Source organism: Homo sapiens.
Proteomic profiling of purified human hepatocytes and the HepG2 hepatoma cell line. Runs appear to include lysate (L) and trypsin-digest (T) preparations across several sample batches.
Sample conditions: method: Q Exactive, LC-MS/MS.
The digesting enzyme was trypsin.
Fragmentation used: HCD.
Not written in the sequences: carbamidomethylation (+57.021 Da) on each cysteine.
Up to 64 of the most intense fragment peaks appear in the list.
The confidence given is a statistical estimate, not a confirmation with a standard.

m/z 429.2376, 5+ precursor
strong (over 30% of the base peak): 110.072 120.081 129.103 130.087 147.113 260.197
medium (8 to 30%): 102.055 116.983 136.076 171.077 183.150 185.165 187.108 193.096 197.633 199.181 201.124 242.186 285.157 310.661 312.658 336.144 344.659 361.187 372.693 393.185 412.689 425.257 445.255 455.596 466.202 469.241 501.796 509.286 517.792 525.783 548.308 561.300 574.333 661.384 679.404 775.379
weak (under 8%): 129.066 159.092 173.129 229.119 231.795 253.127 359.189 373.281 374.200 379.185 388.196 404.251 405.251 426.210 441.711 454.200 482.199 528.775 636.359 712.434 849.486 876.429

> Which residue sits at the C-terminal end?
It is lysine (K).

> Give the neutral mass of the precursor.
A neutral mass of 2141.152 Da follows from (m/z − 1.00728) × 5.

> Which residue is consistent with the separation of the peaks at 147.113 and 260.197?
The interval measures 113.084 and matches leucine or isoleucine (L/I), residue mass 113.084.

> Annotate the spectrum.
y1 147.113
y2 260.197
y3 373.281
y6 712.434
y9^2 517.792
y10^2 574.333
y12^2 679.404
b6^2 344.659
b7^2 393.185
b8^2 441.711
y1-18 129.103
y1-17 130.087
y2-18 242.186
b2-64 171.077
b6-17^2 336.144
PPPL internal 405.251
imm(E) 102.055
imm(H) 110.072

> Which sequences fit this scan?
1) M[+15.9949]SEARPPPLLGQHTTHILK: near certain, 99%

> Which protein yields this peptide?
Succinyl-CoA:glutarate CoA-transferase (SUGCT, Q9HAC7), residues 395 to 413.